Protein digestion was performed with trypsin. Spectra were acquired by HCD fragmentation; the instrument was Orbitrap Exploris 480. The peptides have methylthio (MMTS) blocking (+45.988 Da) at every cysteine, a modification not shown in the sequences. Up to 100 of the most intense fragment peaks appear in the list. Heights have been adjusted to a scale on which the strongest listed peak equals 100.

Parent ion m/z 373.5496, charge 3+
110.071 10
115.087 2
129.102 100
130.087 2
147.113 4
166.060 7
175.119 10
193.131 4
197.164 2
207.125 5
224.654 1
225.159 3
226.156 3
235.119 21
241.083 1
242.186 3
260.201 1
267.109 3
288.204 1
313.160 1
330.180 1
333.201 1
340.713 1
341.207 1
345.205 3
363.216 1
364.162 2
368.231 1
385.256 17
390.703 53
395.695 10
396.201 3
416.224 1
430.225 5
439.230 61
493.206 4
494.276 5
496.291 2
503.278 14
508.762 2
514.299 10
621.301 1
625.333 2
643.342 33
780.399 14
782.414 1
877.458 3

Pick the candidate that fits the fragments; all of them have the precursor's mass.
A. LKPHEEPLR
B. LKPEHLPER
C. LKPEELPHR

It is A, LKPHEEPLR.

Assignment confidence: 99%
Fragment annotation:
| m/z | ion |
|---|---|
| 175.119 | y1 |
| 288.204 | y2 |
| 385.256 | y3 |
| 193.131 | y3(2+) |
| 514.299 | y4 |
| 643.342 | y5 |
| 780.399 | y6 |
| 390.703 | y6(2+) |
| 877.458 | y7 |
| 439.230 | y7(2+) |
| 503.278 | y8(2+) |
| 242.186 | b2 |
| 416.224 | b7(2+) |
| 368.231 | y3-NH3 |
| 496.291 | y4-H2O |
| 625.333 | y5-H2O |
| 430.225 | y7-H2O(2+) |
| 494.276 | y8-H2O(2+) |
| 225.159 | b2-NH3 |
| 207.125 | internal PH-CO |
| 226.156 | internal KP |
| 235.119 | internal PH |
| 267.109 | internal HE |
| 363.216 | internal KPH |
| 364.162 | internal PHE |
| 493.206 | internal PHEE |
| 110.071 | imm(H) |